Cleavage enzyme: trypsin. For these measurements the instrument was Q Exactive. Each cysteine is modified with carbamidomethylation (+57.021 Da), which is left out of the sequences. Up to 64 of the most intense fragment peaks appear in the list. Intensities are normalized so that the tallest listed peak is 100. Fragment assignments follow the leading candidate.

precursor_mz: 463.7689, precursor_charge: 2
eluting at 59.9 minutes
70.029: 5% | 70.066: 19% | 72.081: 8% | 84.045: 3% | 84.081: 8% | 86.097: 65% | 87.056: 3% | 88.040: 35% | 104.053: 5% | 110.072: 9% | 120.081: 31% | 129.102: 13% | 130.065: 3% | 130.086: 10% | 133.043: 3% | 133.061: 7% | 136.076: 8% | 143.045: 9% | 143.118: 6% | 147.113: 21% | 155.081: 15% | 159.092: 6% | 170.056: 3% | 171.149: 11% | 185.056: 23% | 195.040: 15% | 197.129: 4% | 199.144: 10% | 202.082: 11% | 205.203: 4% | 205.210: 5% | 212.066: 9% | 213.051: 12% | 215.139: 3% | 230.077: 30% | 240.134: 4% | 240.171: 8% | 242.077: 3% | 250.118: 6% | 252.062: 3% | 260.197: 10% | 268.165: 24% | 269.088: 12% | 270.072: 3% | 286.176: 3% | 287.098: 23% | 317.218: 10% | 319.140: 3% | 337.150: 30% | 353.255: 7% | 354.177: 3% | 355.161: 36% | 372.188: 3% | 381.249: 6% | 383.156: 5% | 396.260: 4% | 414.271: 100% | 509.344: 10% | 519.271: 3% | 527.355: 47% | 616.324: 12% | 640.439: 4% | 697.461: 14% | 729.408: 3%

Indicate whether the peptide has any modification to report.
No reportable modification.

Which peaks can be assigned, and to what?
y(1) +K 147.113
y(2) +I 260.197
y(3) +G 317.218
y(4) +P 414.271
y(5) +I 527.355
y(6) +I 640.439
y(7) +G 697.461
b(2) +DN 230.077
b(3) +G 287.098
y(1)-H2O 129.102
y(1)-NH3 130.086
y(4)-H2O 396.260
b(2)-H2O 212.066
b(2)-NH3 213.051
b(3)-H2O 269.088
b(3)-NH3 270.072
b(4)-NH3 383.156
a(1) 88.040
a(2) 202.082
int. PG 155.081
int. IPG 268.165
int. GIIP 381.249
P immonium 70.066
K-NH3 immonium 84.081
L/I immonium 86.097
N immonium 87.056

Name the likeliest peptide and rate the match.
#1 DNGIIPGIK	0.99

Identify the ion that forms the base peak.
Peak m/z 414.271 -> y(4): the last 4 residues (PGIK), charge 1+.